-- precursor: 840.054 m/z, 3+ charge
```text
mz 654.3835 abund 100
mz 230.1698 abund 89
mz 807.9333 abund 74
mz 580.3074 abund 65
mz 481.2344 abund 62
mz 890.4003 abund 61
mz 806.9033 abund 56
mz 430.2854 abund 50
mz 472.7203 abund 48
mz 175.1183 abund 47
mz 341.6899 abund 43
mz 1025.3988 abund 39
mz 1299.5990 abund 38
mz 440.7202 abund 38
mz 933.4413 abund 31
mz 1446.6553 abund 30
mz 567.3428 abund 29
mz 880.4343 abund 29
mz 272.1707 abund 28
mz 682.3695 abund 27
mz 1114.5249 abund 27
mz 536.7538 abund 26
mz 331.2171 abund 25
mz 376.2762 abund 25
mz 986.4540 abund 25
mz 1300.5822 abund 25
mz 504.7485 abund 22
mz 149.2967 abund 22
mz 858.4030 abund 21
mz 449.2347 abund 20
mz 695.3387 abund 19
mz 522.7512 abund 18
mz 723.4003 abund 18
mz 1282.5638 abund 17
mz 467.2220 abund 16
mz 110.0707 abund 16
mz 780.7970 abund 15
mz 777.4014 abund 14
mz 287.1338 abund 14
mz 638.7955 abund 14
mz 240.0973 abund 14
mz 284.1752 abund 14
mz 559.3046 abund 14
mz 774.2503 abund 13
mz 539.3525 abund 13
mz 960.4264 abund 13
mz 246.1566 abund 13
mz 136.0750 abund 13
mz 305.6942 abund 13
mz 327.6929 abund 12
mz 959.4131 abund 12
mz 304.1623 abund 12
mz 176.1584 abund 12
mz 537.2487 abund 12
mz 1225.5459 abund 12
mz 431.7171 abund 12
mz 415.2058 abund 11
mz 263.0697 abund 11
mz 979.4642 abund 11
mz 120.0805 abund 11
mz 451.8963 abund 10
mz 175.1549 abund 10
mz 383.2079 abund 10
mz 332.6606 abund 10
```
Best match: [TMT6plex]-TVHDM[Oxidation]DQFGQQQYDIYER (near certain, 99%)
Elemental formula: C106[13C]4H161N28[15N]O37S | Monoisotopic mass: 2517.1433 Da | Share of listed intensity explained: 49% | Backbone bonds with an ion: 17 of 17 | Residues the ladder does not order: none
Marked peaks:
| m/z | ion |
|---|---|
| 230.1698 | whole tag |
| 580.3074 | y4+ |
| 430.2854 | b2+ |
| 472.7203 | b6++ |
| 175.1183 | y1+ |
| 341.6899 | b4++ |
| 1299.5990 | y10+ |
| 1446.6553 | y11+ |
| 567.3428 | b3+ |
| 880.4343 | b6-CH4SO+ |
| 682.3695 | b4+ |
| 1114.5249 | y8+ |
| 536.7538 | b7++ |
| 331.2171 | b1+ |
| 986.4540 | y7+ |
| 858.4030 | y6+ |
| 695.3387 | y5+ |
| 1282.5638 | y10-NH3+ |
| 467.2220 | y3+ |
| 110.0707 | imm. H |
| 287.1338 | y2-NH3+ |
| 638.7955 | b9++ |
| 284.1752 | b3++ |
| 539.3525 | a3+ |
| 136.0750 | imm. Y |
| 304.1623 | y2+ |
| 1225.5459 | y9-NH3+ |
| 415.2058 | b5++ |
| 263.0697 | int(DM[Oxidation]) |
| 120.0805 | imm. F |

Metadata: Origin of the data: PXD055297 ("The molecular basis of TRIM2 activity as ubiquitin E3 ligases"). Species in the dataset: Homo sapiens and Mus musculus. Sample conditions: method: TMT isobaric labelling, high pH reversed-phase fractionation, nanoLC-MS/MS DDA; fraction: fraction 7. The enzyme used for digestion was trypsin. The fragments were produced by HCD.